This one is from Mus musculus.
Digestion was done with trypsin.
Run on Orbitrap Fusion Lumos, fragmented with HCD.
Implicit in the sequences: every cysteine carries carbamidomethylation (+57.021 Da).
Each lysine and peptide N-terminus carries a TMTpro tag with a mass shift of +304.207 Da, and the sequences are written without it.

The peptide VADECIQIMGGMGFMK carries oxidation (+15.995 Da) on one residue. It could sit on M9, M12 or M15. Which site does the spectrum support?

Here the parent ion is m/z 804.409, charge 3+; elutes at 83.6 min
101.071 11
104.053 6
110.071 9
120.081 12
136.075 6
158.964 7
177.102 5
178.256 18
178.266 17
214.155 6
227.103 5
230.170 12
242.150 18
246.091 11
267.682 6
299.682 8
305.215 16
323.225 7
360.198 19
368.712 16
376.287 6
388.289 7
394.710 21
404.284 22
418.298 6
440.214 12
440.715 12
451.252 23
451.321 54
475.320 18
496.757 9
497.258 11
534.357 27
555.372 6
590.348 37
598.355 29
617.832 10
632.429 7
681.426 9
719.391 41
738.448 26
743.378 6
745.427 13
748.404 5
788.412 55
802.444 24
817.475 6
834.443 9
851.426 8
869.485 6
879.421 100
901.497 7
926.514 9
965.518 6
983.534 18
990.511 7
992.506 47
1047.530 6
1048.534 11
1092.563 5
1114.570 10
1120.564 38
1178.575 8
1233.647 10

Fits M15, not M12: y2 at 598.355, y3 at 745.427 and y4 at 802.444. Modification at M15 explains y2 at 598.355, y3 at 745.427 and y4 at 802.444; modification at M9 does not. The location is M15: VADECIQIMGGMGFM(+15.99)K.

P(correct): 0.99
Annotated peaks: {"879.421": "b5", "451.321": "y1", "992.506": "b6", "719.391": "b4", "1120.564": "b7", "590.348": "b3", "598.355": "y2", "534.357": "y2-CH4SO", "738.448": "y4-CH4SO", "802.444": "y4", "404.284": "b1", "242.150": "internal-IQ", "983.534": "y7-CH4SO", "475.320": "b2", "305.215": "intact tag", "745.427": "y3", "120.081": "immonium F", "101.071": "immonium Q", "246.091": "internal-MGG", "1114.570": "y8-CH4SO", "1233.647": "b8", "681.426": "y3-CH4SO", "926.514": "y6-CH4SO", "851.426": "a5", "299.682": "y2++", "1178.575": "y8", "990.511": "y6", "104.053": "immonium M", "1047.530": "y7", "376.287": "a1", "214.155": "internal-IQ-CO", "869.485": "y5-CH4SO", "267.682": "y2-CH4SO++", "1092.563": "a7"}